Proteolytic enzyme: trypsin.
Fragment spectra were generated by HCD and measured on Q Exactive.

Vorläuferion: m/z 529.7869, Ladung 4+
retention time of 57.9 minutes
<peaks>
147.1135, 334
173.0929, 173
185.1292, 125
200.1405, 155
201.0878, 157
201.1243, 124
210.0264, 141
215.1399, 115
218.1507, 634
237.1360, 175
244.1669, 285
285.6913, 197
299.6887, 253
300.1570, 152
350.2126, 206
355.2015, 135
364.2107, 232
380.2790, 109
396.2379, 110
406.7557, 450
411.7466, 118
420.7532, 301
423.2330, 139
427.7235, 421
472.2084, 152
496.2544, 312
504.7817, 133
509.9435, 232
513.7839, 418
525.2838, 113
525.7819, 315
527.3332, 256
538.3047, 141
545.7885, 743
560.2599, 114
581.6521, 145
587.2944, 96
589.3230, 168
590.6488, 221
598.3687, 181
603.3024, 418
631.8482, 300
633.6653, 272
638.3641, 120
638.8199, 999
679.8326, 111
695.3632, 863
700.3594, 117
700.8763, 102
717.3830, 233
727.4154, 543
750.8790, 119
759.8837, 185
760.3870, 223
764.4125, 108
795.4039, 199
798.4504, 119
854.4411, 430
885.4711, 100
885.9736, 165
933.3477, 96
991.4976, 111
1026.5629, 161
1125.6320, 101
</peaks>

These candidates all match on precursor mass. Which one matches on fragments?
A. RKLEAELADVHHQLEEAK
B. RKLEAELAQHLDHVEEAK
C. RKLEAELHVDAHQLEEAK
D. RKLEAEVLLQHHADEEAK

Option A, RKLEAELADVHHQLEEAK.

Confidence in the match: near certain, 99%
Annotation: 147.1135 -> y1, 218.1507 -> y2, 589.3230 -> y5, 717.3830 -> y6, 854.4411 -> y7, 427.7235 -> y7++, 991.4976 -> y8, 496.2544 -> y8++, 545.7885 -> y9++, 603.3024 -> y10++, 638.8199 -> y11++, 695.3632 -> y12++, 759.8837 -> y13++, 795.4039 -> y14++, 527.3332 -> b4, 598.3687 -> b5, 299.6887 -> b5++, 727.4154 -> b6, 364.2107 -> b6++, 420.7532 -> b7++, 1026.5629 -> b9, 513.7839 -> b9++, 1125.6320 -> b10, 631.8482 -> b11++, 764.4125 -> b13++, 509.9435 -> b13+++, 885.4711 -> b15++, 590.6488 -> b15+++, 633.6653 -> b16+++, 200.1405 -> y2-H2O, 201.1243 -> y2-NH3, 700.3594 -> y6-NH3, 750.8790 -> y13-H2O++, 380.2790 -> b3-H2O, 355.2015 -> b6-H2O++, 411.7466 -> b7-H2O++, 504.7817 -> b9-H2O++, 525.2838 -> p-H2O++++, 173.0929 -> EA-CO internal, 185.1292 -> LA internal, 201.0878 -> EA internal, 237.1360 -> VH internal, 300.1570 -> LAD internal, 760.3870 -> y13++ iso1, 885.9736 -> b15++ iso1